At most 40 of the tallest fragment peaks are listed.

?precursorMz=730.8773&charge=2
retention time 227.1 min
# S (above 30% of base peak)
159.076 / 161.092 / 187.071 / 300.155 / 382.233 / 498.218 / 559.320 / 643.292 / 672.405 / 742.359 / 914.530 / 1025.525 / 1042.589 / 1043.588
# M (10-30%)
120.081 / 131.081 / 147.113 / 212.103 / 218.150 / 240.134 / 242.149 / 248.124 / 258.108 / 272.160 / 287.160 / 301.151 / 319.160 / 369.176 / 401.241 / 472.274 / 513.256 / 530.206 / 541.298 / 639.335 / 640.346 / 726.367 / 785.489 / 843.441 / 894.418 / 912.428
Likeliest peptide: unassigned
Precursor neutral mass: 1459.740 Da

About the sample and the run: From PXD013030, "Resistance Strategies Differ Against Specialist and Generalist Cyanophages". The sample: organism: Synechococcus; treatment: cyanophage infection. Cleavage enzyme: trypsin. Run on Q Exactive, fragmented with HCD.